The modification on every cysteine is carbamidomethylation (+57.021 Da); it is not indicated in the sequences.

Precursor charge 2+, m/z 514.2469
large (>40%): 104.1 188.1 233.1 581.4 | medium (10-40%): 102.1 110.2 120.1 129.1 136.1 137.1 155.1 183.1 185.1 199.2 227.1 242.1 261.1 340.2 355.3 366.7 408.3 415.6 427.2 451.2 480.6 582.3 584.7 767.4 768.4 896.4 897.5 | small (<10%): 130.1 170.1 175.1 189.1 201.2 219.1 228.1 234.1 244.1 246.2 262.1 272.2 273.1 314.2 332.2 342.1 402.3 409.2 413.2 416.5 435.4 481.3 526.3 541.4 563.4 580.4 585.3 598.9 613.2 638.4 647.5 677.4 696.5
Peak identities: 155.1 y1, 242.1 y2, 355.3 y3, 581.4 y5, 696.5 y6, 767.4 y7, 896.4 y8, 261.1 b2, 332.2 b3, 137.1 y1-H2O, 563.4 y5-H2O, 314.2 b3-H2O, 233.1 a2, 582.3 y5 M+1, 768.4 y7 M+1
Likeliest peptide: MEADPELSK(+8.01)
Confidence in the match: secure, 99%
Calculated mass: 1026.4783 Da
Explained intensity: 40%
Cleavages seen: 7 of 8
Organism: Homo sapiens

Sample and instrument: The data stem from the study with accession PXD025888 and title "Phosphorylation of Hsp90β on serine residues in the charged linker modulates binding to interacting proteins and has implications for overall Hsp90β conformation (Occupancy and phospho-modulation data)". Species: Homo sapiens. The peptides were measured on Orbitrap Fusion. The fragment scans are low resolution (about ±0.5 m/z).